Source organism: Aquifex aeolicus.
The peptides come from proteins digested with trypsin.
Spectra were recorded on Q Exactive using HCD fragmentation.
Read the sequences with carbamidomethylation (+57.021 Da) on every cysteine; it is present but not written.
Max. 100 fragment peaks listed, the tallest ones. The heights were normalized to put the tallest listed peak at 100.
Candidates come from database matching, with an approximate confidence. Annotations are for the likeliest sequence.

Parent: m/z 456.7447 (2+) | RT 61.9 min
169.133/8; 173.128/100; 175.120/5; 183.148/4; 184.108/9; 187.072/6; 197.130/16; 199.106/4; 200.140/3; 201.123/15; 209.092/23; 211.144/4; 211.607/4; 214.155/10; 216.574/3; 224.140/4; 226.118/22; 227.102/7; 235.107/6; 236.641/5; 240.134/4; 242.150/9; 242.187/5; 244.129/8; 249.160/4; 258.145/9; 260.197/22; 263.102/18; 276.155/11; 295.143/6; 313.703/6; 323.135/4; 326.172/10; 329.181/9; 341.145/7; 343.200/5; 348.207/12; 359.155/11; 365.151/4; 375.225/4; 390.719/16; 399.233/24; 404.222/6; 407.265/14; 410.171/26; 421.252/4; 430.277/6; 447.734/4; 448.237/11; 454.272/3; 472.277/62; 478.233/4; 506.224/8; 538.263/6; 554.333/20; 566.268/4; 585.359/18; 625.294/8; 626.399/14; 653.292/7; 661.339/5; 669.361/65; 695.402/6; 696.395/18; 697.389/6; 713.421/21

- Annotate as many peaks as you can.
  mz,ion
669.361,y5
410.171,int. DFF
399.233,y6^2
226.118,b2-18
260.197,y2
554.333,y4
390.719,y6-17^2
407.265,y3
359.155,b3
625.294,a5
506.224,b4
244.129,b2
341.145,b3-18
653.292,b5
227.102,b2-17
538.263,int. KDFF
242.187,y2-18
478.233,a4

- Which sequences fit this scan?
  DKDFFLK
Conf.: 99%
Probable co-eluting peptide: SLQIPVEK (2+), giving b2 201.123, y2 276.155, b3 329.181, y3 375.225, y4 472.277, y5 585.359, y6 713.421